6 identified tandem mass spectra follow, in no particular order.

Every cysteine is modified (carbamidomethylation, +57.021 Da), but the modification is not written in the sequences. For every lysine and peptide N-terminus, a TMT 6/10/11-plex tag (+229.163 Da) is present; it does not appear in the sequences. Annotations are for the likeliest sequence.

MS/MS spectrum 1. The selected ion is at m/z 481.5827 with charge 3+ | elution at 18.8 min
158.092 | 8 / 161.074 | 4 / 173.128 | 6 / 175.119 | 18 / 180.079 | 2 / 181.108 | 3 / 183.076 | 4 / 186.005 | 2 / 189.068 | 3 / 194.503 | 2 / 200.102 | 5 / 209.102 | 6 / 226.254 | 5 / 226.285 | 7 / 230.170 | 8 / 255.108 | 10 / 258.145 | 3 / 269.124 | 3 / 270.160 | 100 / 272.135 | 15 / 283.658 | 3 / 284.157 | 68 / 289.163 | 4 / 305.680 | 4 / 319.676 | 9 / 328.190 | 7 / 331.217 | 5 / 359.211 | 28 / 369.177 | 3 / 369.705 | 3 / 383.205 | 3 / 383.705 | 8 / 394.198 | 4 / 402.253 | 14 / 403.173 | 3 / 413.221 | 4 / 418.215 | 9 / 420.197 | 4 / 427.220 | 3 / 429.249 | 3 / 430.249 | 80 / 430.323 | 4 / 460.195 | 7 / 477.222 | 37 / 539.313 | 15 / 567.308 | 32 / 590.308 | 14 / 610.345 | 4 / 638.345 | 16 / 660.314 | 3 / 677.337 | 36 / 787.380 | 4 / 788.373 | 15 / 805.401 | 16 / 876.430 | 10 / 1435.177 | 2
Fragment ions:
175.119: y1+ +R
289.163: y2+ +N
420.197: y3+ +M
477.222: y4+ +G
590.308: y5+ +I
677.337: y6+ +S
805.401: y7+ +Q
876.430: y8+ +A
359.211: b1+ +E
430.249: b2+ +A
567.308: b3+ +H
284.157: b3++
638.345: b4+ +A
319.676: b4++
383.705: b5++ +Q
427.220: b6++ +S
158.092: y1-NH3+
272.135: y2-NH3+
403.173: y3-NH3+
460.195: y4-NH3+
660.314: y6-NH3+
787.380: y7-H2O+
788.373: y7-NH3+
394.198: y7-H2O++
418.215: b6-H2O++
331.217: a1+
402.253: a2+
539.313: a3+
610.345: a4+
161.074: internal GM-CO
181.108: internal AH-CO
189.068: internal GM
200.102: internal AQ
209.102: internal AH
258.145: internal SIG
230.170: whole tag
Proposed sequence: EAHAQSIGMNR
Estimated confidence: near certain
PTMs: only the fixed ones
Residues the ladder does not order: none

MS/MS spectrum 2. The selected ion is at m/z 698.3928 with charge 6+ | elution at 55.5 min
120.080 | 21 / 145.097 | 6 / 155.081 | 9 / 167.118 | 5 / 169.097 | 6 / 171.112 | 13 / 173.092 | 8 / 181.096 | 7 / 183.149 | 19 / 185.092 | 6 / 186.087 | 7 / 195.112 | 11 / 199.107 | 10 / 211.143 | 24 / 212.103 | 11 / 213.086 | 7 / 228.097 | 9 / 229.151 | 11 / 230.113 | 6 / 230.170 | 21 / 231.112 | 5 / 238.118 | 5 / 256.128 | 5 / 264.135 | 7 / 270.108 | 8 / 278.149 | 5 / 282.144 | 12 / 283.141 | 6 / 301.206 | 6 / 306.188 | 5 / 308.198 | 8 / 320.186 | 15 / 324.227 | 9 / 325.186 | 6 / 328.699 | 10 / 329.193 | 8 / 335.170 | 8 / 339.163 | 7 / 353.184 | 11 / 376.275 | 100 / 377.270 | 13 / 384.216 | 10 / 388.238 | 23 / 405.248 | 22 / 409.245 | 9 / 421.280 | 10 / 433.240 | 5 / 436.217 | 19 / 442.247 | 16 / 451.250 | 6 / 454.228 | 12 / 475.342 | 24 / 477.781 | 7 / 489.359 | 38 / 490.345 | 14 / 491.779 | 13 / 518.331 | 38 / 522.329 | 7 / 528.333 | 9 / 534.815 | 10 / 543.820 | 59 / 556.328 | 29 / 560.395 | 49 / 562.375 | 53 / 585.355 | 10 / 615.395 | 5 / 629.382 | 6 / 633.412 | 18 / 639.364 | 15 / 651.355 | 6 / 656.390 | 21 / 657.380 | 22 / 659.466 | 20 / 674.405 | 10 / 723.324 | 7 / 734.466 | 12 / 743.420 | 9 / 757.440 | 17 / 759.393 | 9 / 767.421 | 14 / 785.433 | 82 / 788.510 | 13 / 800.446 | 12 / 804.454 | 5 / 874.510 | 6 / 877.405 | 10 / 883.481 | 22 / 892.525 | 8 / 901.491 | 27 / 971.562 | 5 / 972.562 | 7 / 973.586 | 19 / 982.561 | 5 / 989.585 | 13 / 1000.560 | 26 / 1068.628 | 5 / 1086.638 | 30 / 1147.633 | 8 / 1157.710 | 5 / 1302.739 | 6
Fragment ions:
376.275: y1+ +K
475.342: y2+ +V
562.375: y3+ +S
633.412: y4+ +A
734.466: y5+ +T
892.525: y7+ +SA
989.585: y8+ +P
1086.638: y9+ +P
543.820: y9++
301.206: b1+ +A
388.238: b2+ +S
556.328: b4+ +PA
657.380: b5+ +T
785.433: b6+ +Q
615.395: y4-H2O+
874.510: y7-H2O+
971.562: y8-H2O+
972.562: y8-NH3+
1068.628: y9-H2O+
534.815: y9-H2O++
639.364: b5-H2O+
767.421: b6-H2O+
528.333: a4+
629.382: a5+
757.440: a6+
212.103: internal GGP
230.113: internal ATG
238.118: internal SPA-H2O
256.128: internal SPA
264.135: internal PPS-H2O
270.108: internal GPD
282.144: internal PPS
283.141: internal GGPA
308.198: internal PPL
324.227: internal PLL
353.184: internal PPSA
405.248: internal PPPL
409.245: internal PTPL
421.280: internal PPLL
454.228: internal PPSAT
518.331: internal PPPLL
522.329: internal PTPLL
230.170: whole tag
Proposed sequence: ASPATQPPPLLPPSATGPDATVGGPAPTPLLPPSATASVK
Estimated confidence: very likely
PTMs: only the fixed ones
Residues the ladder does not order: P3-A4, P7-L31, S34-A35

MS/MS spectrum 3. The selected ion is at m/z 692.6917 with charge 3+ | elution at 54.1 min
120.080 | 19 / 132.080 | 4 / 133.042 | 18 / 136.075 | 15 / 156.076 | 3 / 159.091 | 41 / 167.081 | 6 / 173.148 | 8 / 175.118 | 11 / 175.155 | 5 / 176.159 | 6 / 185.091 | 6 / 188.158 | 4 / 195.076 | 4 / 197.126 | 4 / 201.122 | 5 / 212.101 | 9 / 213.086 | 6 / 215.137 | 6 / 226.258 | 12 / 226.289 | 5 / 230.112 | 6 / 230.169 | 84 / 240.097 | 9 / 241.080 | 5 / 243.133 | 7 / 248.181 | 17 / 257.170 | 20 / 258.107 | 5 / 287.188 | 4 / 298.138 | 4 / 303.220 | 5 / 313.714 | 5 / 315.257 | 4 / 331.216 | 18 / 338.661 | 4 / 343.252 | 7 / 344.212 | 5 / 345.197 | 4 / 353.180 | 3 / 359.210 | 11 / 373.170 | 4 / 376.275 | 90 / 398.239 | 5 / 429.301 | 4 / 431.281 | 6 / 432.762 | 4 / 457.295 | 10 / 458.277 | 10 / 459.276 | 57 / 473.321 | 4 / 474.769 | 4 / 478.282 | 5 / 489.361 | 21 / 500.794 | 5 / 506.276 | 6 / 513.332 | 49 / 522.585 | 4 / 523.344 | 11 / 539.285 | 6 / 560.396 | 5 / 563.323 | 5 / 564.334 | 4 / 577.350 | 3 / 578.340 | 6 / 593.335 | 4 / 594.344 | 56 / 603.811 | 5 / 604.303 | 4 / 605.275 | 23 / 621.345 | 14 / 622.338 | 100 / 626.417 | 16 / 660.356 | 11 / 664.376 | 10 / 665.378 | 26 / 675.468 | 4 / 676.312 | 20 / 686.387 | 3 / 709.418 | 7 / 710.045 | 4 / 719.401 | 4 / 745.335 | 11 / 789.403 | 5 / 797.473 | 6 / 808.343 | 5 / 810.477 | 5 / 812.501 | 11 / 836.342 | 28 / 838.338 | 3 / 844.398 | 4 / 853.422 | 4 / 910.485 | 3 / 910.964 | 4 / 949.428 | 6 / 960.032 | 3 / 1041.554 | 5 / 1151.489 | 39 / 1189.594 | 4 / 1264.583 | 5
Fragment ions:
376.275: y1+ +K
513.332: y2+ +H
257.170: y2++
626.417: y3+ +L
313.714: y3++
812.501: y4+ +W
564.334: y7++ +SDI
359.210: b1+ +E
605.275: b3+ +MD
676.312: b4+ +A
836.342: b5+ +C
949.428: b6+ +L
1151.489: b8+ +SD
1264.583: b9+ +I
398.239: y4-NH3++
331.216: a1+
133.042: imm C(cam)
159.091: imm W
230.169: whole tag
Proposed sequence: EMDACLSDIWLHK
Estimated confidence: near certain
PTMs: only the fixed ones
Residues the ladder does not order: M2-D3, S7-D8

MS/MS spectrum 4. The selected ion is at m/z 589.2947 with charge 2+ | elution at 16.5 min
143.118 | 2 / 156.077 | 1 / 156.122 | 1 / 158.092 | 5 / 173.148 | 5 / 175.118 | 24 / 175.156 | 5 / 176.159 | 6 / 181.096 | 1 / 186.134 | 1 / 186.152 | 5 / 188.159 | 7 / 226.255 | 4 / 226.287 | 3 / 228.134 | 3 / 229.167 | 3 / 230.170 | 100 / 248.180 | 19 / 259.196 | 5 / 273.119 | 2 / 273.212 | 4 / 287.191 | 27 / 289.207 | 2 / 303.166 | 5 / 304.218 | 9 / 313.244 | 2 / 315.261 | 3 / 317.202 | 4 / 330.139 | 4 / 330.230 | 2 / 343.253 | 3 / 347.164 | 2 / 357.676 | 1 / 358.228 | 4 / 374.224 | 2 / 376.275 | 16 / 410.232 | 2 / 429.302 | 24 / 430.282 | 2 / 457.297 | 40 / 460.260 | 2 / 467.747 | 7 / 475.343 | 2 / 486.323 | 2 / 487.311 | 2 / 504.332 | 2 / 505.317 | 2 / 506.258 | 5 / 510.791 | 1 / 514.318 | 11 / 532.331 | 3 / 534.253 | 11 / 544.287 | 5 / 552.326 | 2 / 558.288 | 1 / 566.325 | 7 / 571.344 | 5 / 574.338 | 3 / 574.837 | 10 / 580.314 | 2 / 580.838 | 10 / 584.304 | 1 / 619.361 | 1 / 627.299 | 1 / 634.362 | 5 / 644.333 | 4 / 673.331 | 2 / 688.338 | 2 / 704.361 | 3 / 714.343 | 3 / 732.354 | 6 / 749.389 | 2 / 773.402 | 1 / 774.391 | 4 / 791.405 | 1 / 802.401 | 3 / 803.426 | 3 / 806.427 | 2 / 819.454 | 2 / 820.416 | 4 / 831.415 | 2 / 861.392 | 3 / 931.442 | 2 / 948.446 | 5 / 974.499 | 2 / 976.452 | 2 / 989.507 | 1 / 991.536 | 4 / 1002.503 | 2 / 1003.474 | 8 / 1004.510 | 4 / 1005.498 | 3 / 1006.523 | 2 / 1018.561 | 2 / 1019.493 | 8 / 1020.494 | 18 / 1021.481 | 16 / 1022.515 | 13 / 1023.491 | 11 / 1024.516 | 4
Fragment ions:
175.118: y1+ +R
347.164: y3+ +GD
644.333: y6+ +PTV
861.392: y8+ +GC
317.202: b1+ +S
374.224: b2+ +G
534.253: b3+ +C
732.354: b5+ +PT
831.415: b6+ +V
1003.474: b8+ +GD
158.092: y1-NH3+
273.119: y2-NH3+
330.139: y3-NH3+
627.299: y6-NH3+
714.343: b5-H2O+
289.207: a1+
506.258: a3+
704.361: a5+
803.426: a6+
230.170: whole tag
Proposed sequence: SGCPTVGDR
Estimated confidence: very likely
PTMs: only the fixed ones
Residues the ladder does not order: P4-T5, G7-D8

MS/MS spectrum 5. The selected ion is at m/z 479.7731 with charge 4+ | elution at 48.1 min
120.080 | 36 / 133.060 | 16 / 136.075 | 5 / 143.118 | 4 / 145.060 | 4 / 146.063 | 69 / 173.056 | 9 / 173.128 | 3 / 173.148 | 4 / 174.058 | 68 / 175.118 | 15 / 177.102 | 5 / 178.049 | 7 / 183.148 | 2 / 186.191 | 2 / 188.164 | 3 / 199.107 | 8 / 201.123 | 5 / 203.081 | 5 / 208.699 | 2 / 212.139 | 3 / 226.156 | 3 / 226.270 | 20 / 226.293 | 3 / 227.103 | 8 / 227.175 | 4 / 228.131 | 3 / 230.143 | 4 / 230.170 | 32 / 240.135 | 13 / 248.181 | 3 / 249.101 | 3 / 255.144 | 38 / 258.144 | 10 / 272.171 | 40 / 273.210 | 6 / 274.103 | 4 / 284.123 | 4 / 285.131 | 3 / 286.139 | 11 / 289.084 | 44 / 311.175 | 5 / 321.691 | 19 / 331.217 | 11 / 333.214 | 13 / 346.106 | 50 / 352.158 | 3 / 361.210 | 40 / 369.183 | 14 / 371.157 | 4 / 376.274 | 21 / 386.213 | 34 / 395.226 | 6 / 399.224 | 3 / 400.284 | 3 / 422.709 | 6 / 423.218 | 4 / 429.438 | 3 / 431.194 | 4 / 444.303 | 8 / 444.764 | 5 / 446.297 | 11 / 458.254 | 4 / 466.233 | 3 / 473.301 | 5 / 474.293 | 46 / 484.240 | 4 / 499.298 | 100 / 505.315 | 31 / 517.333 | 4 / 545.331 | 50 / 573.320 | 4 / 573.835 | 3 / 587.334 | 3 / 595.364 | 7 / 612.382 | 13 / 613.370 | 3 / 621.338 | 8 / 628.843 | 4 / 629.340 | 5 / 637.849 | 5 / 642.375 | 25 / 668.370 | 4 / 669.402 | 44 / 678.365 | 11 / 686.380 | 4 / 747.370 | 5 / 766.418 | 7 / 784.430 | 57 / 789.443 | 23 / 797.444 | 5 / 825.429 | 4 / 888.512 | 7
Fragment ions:
376.274: y1+ +K
505.315: y2+ +E
321.691: y3++ +H
789.443: y4+ +F
395.226: y4++
888.512: y5+ +V
444.764: y5++
573.320: y8++ +GSL
637.849: y9++ +E
686.380: y10++ +P
361.210: b1+ +M
474.293: b2+ +I
545.331: b3+ +A
642.375: b4+ +P
628.843: y9-H2O++
629.340: y9-NH3++
333.214: a1+
446.297: a2+
517.333: a3+
240.135: internal GSL-H2O
258.144: internal GSL
274.103: internal EGS
284.123: internal PEG
371.157: internal PEGS
484.240: internal PEGSL
120.080: imm F
230.170: whole tag
Proposed sequence: MIAPEGSLVFHEK
Estimated confidence: near certain
PTMs: only the fixed ones
Residues the ladder does not order: G6-L8

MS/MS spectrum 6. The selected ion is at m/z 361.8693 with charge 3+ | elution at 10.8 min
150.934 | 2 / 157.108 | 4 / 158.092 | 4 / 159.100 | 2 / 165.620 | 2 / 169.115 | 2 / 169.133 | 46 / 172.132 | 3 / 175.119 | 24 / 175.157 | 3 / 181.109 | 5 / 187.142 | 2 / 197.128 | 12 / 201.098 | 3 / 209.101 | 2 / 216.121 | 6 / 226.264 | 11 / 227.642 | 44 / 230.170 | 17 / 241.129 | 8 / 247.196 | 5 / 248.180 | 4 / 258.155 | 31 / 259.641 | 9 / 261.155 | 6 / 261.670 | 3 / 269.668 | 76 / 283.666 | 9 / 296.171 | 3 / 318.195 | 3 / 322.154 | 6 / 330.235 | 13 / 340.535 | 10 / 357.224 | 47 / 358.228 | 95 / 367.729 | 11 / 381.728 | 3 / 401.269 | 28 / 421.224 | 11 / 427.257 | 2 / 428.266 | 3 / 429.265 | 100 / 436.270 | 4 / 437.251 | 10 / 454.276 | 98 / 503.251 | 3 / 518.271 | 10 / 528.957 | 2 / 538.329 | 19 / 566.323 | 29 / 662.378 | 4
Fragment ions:
175.119: y1+ +R
322.154: y2+ +M[Oxidation]
421.224: y3+ +V
518.271: y4+ +P
259.641: y4++
358.228: b1+ +Q
429.265: b2+ +A
566.323: b3+ +H
283.666: b3++
381.728: b5++ +PV
157.108: y1-H2O+
158.092: y1-NH3+
258.155: y2-CH4SO+
357.224: y3-CH4SO+
454.276: y4-CH4SO+
227.642: y4-CH4SO++
330.235: a1+
401.269: a2+
538.329: a3+
340.535: precursor-CH4SO+++
169.133: internal PV-CO
181.109: internal AH-CO
197.128: internal PV
209.101: internal AH
230.170: whole tag
Proposed sequence: QAHPVM[Oxidation]R
Estimated confidence: near certain
PTMs: oxidation on M6
Residues the ladder does not order: none

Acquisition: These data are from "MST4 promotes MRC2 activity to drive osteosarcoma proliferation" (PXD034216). organism=Homo sapiens. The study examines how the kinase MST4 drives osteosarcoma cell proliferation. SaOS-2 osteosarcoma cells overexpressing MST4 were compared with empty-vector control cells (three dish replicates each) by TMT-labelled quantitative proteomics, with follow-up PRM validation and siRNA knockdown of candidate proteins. Experimental condition: strain: SaOS-2; material: osteosarcoma cells; tmt mix: MST4 overexpression and empty vector control, three replicates each. Proteolytic enzyme: trypsin. Tandem mass spectra were obtained on Orbitrap Fusion by means of HCD fragmentation.